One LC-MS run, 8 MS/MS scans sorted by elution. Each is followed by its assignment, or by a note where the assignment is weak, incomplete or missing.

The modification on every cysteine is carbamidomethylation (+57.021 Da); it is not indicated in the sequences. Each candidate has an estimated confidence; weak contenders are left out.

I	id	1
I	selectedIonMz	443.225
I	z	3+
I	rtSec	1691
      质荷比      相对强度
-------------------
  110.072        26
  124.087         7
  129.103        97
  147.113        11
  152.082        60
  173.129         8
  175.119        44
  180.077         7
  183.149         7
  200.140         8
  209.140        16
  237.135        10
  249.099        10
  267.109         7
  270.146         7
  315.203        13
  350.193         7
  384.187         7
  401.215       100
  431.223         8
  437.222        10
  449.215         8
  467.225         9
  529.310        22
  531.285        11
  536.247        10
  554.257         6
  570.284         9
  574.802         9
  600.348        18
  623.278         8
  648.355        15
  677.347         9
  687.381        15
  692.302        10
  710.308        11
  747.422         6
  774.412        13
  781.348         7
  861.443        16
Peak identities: 175.119 y1, 401.215 y3, 529.310 y4, 600.348 y5, 687.381 y6, 774.412 y7, 861.443 y8, 431.223 y8²⁺, 531.285 y10²⁺, 574.802 y11²⁺, 180.077 b1, 267.109 b2, 467.225 b4, 554.257 b5, 384.187 y3-NH3, 249.099 b2-H2O, 449.215 b4-H2O, 536.247 b5-H2O, 623.278 b6-H2O, 710.308 b7-H2O, 781.348 b8-H2O, 152.082 a1, 437.222 prec-H2O³⁺, 200.140 internal AK, 110.072 immonium H
Match: (ac)-HSSLSSSAKPER [85%]
Monoisotopic mass: 1326.6528 Da | Species: Mus musculus | Neutral mass: 1326.653 Da | Residues whose order the peaks leave open: S3-L4, P10-E11

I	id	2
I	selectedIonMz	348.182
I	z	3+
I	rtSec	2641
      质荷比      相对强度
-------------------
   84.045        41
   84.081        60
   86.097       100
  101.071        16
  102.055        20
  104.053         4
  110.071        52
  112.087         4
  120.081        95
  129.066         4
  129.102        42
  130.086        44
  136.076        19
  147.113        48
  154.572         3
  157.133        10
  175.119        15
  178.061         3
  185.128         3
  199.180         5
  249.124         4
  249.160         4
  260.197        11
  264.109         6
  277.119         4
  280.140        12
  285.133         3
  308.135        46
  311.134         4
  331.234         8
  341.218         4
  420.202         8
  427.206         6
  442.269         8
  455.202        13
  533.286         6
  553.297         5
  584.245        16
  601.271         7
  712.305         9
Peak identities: 147.113 y1, 260.197 y2, 331.234 y3, 308.135 b3, 154.572 b3²⁺, 455.202 b4, 584.245 b5, 712.305 b6, 129.102 y1-H2O, 130.086 y1-NH3, 442.269 y4-NH3, 280.140 a3, 427.206 a4, 157.133 internal AI-CO, 185.128 internal AI, 249.124 internal FE-CO, 277.119 internal FE, 285.133 internal HF, 84.045 immonium E-H2O, 84.081 immonium K-NH3, 86.097 immonium L/I, 101.071 immonium Q, 102.055 immonium E, 110.071 immonium H, 120.081 immonium F
Match: (+26)-SGHFEQAIK [85%]
Monoisotopic mass: 1041.5243 Da | Species: Mus musculus | Neutral mass: 1041.524 Da | Residues whose order the peaks leave open: S1-H3

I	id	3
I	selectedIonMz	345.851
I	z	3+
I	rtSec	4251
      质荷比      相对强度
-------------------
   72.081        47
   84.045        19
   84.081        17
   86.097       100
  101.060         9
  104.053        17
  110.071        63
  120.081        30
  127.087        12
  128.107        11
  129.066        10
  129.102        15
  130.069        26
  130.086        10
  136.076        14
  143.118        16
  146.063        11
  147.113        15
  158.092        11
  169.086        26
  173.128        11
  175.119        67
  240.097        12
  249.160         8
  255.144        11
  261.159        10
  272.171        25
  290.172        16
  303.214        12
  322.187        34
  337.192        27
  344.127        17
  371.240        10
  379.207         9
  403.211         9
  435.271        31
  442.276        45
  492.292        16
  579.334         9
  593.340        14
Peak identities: 175.119 y1, 272.171 y2, 371.240 y3, 442.276 y4, 579.334 y5, 290.172 y5²⁺, 344.127 b3, 158.092 y1-NH3, 255.144 y2-NH3, 130.069 a1, 322.187 internal LHA, 72.081 immonium V, 86.097 immonium L/I, 104.053 immonium M, 110.071 immonium H
Match: (+26)-MADLHAVPR [90%]
Monoisotopic mass: 1034.5331 Da | Species: Mus musculus | Neutral mass: 1034.531 Da | Residues whose order the peaks leave open: M1-D3

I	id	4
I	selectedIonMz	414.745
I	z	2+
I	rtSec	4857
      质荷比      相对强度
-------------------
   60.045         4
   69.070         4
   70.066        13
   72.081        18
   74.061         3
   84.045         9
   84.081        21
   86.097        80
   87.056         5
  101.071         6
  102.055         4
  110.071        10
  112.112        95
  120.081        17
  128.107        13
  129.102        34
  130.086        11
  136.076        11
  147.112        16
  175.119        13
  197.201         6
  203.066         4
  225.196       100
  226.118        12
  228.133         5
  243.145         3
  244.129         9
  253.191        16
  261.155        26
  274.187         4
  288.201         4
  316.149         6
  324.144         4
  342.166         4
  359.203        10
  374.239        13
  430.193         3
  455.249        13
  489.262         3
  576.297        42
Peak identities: 147.112 y1, 261.155 y2, 374.239 y3, 489.262 y4, 576.297 y5, 253.191 b2, 455.249 b4, 129.102 y1-H2O, 130.086 y1-NH3, 243.145 y2-H2O, 244.129 y2-NH3, 112.112 a1, 225.196 a2, 203.066 internal SD, 228.133 internal IN, 316.149 internal ISD, 430.193 internal SDIN, 60.045 immonium S, 84.081 immonium K-NH3, 86.097 immonium L/I, 87.056 immonium N
Match: (+26)-LISDINK [85%]
Monoisotopic mass: 827.4753 Da | Neutral mass: 827.475 Da | Residues whose order the peaks leave open: L1-I2

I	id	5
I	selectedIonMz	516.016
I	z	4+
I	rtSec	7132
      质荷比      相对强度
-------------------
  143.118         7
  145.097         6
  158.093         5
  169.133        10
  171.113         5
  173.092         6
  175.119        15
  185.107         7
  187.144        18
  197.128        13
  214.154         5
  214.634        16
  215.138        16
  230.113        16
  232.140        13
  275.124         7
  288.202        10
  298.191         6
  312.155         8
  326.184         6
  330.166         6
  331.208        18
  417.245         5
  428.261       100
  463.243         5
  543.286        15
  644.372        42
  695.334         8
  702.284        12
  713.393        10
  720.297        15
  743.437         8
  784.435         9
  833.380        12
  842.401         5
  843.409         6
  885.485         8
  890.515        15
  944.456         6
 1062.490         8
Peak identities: 175.119 y1, 232.140 y2, 331.208 y3, 428.261 y4, 214.634 y4²⁺, 543.286 y5, 713.393 y7, 784.435 y8, 885.485 y9, 720.297 b7, 833.380 b8, 1062.490 b10, 158.093 y1-NH3, 702.284 b7-H2O, 143.118 internal GL-CO, 145.097 internal TA-CO, 169.133 internal PV-CO, 171.113 internal GL, 173.092 internal TA, 187.144 internal TL-CO, 197.128 internal PV, 215.138 internal TL, 230.113 internal TQ, 312.155 internal DPV
Match: KACGDSTLTQITAGLDPVGR with an M+1 precursor [99%]
Monoisotopic mass: 2059.0368 Da | Species: Mus musculus | Neutral mass: 2060.035 Da (M+1 peak) | Residues whose order the peaks leave open: K1-T7, T9-Q10, G14-L15

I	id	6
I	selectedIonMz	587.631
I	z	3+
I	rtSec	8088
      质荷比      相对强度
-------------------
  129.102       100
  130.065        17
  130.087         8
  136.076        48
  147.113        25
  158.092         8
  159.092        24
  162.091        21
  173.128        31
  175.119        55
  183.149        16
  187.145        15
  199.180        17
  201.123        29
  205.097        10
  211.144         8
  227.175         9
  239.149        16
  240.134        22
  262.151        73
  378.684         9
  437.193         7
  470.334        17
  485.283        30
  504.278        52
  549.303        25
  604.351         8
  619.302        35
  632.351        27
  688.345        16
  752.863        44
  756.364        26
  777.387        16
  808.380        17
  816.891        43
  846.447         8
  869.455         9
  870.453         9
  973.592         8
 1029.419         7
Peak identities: 175.119 y1, 262.151 y2, 504.278 y4, 619.302 y5, 756.364 y6, 378.684 y6²⁺, 869.455 y7, 688.345 y11²⁺, 752.863 y12²⁺, 816.891 y13²⁺, 158.092 y1-NH3, 808.380 y13-NH3²⁺, 239.149 b2-H2O, 240.134 b2-NH3, 199.180 internal IL-CO, 227.175 internal IL, 870.453 y7+i
Match: KQELEEILHDLESR and a sodium ion in place of a proton (+21.982 Da), position not fixed by the fragments [90%]
Species: Mus musculus | Neutral mass: 1759.871 Da

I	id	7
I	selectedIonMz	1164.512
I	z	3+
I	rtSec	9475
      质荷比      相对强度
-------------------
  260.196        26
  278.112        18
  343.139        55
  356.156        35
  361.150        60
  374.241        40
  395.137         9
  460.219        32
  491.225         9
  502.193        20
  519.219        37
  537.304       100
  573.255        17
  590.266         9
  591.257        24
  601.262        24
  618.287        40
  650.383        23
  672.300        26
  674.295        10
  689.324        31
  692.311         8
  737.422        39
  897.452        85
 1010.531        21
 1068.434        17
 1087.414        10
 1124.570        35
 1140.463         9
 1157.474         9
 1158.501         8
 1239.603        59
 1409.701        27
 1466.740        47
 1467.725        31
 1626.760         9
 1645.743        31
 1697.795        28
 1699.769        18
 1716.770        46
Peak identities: 260.196 y2, 374.241 y3, 537.304 y4, 650.383 y5, 737.422 y6, 897.452 y7, 361.150 b3, 460.219 b4, 591.257 b5, 692.311 b6, 1157.474 b10, 1158.501 y21-NH3²⁺, 343.139 b3-H2O, 573.255 b5-H2O, 674.295 b6-H2O, 1068.434 b9-H2O, 278.112 internal YN, 356.156 internal PSGN, 395.137 internal CAY
Match: SSWVMTCAYAPSGNFVACGGLDNM(ox)CSIYNLK with an M+2 precursor [80%]; else SSWVMTCAYAP(ox)SGNFVACGGLDNMCSIYNLK with an M+2 precursor [5%]
Species: Mus musculus | Neutral mass: 3490.514 Da (M+2 peak)

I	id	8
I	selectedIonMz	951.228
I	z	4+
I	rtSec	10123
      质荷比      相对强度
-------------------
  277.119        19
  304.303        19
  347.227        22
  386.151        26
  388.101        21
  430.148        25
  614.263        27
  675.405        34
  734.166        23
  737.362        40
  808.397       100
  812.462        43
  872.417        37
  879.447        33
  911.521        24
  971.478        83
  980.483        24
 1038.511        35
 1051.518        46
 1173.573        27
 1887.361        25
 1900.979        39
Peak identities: 347.227 y3, 675.405 y6, 812.462 y7, 911.521 y8, 1900.979 y16, 872.417 b7, 971.478 b8, 386.151 internal PCQ
Match: LAEKEDWVVDNEGLTSLPCQFEQSIVHSLQSLK with an M+2 precursor [55%]
Neutral mass: 3800.883 Da (M+2 peak)

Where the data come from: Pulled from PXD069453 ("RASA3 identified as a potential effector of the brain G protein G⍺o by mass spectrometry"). Species: Mus musculus. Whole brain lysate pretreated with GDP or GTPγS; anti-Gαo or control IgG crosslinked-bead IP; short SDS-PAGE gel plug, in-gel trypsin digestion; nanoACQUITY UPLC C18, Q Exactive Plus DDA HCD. Sample details: material: whole brain lysate immunoprecipitate; treatment: anti-Gαo IP, GDP; dose: 100 µM nucleotide; extract: gel plug in-gel tryptic digest. Proteolysis was carried out with trypsin. Peptides were fragmented with HCD and the spectra were recorded on Q Exactive Plus.